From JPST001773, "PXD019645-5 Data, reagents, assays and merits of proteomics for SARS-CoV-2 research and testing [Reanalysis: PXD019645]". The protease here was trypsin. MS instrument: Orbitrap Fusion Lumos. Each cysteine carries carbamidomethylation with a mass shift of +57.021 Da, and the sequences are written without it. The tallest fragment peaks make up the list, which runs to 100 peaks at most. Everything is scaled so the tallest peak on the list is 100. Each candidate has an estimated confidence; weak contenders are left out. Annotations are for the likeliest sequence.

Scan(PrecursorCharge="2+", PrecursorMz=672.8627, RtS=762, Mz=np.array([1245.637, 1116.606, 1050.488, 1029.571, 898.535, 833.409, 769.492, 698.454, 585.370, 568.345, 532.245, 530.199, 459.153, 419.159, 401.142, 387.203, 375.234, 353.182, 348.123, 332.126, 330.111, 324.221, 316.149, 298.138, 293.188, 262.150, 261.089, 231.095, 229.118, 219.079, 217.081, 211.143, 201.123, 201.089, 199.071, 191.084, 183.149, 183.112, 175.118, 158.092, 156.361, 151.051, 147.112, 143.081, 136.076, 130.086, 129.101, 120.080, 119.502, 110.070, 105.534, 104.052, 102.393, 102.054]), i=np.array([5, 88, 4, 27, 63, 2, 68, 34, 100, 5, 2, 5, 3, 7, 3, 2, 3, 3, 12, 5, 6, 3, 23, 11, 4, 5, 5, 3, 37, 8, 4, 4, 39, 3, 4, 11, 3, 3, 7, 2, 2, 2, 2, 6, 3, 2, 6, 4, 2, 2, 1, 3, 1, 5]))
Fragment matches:
y1 175.12
y2 262.15
y3 375.23
y5 585.37
y6 698.45
y7 769.49
y8 898.54
y9 1029.57
y10 1116.61
y11 1245.64
b2 229.12
b3 316.15
y1-NH3 158.09
y5-NH3 568.35
b3-H2O 298.14
a2 201.12
internal LP-CO 183.15
internal SM-CO 191.08
internal ES-H2O 199.07
internal LP 211.14
internal ES 217.08
internal SM 219.08
internal ME 261.09
internal ESM-H2O 330.11
internal MEA 332.13
internal ESM 348.12
internal SMEA 419.16
E immonium 102.05
M immonium 104.05
First choice: VESMEALPILSR
Estimated probability: 99%
Monoisotopic mass: 1343.7119 Da | Precursor mass error: -0.8 ppm | Share of listed intensity explained: 89% | Backbone bonds with an ion: 10 of 11 | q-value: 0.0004 | Observed mass: 1343.711 Da